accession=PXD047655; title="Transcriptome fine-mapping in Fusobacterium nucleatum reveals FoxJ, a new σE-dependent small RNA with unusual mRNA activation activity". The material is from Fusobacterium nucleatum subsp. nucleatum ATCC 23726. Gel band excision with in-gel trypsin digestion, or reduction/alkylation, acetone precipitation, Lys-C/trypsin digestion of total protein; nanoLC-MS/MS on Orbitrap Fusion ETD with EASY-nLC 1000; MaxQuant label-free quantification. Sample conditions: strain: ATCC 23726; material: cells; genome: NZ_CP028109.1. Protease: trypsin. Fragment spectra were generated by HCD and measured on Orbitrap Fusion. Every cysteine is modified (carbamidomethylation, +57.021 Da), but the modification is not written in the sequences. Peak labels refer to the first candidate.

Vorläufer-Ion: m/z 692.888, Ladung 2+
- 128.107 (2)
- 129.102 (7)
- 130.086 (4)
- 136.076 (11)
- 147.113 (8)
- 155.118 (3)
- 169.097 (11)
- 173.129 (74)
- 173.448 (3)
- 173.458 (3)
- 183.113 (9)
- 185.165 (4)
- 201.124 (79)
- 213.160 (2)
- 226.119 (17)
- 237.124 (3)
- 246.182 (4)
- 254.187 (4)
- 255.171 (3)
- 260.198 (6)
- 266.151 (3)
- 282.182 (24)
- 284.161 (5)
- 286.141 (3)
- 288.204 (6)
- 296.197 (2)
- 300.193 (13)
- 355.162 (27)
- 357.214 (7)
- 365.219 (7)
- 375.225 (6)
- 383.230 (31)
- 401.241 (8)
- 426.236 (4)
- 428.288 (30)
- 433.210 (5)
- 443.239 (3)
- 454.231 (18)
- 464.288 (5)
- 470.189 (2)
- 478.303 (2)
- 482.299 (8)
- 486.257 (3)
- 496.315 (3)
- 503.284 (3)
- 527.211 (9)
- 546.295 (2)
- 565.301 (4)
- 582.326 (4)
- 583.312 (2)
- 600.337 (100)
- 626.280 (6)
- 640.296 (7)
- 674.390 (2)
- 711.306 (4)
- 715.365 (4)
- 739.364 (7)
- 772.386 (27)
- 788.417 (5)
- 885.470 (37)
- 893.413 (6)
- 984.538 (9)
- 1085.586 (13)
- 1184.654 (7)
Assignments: 147.113: y1 +K, 246.182: y2 +V, 375.225: y3 +E, 503.284: y4 +Q, 600.337: y5 +P, 715.365: y6 +D, 772.386: y7 +G, 885.470: y8 +L, 443.239: y8^2, 984.538: y9 +V, 1085.586: y10 +T, 1184.654: y11 +V, 201.124: b2 +TV, 300.193: b3 +V, 401.241: b4 +T, 129.102: y1-18, 130.086: y1-17, 357.214: y3-18, 486.257: y4-17, 582.326: y5-18, 583.312: y5-17, 183.113: b2-18, 282.182: b3-18, 383.230: b4-18, 482.299: b5-18, 173.129: a2, 185.165: internal VL-28, 213.160: internal VL, 226.119: internal PQ, 286.141: internal LGD, 355.162: internal PQE, 454.231: internal PQEV, 470.189: internal DPQE
Interpretation: TVVTVLGDPQEVK
Confidence: 0.99
Mods: none | Formula: C61H105N15O21 | Calculated monoisotopic mass: 1383.7609 Da | Share of listed intensity explained: 77% | Protein: glutamate formimidoyltransferase (ftcD, D5RBK0) | Location: 47-59 | Taxon: Fusobacterium nucleatum | Measured neutral mass: 1383.761 Da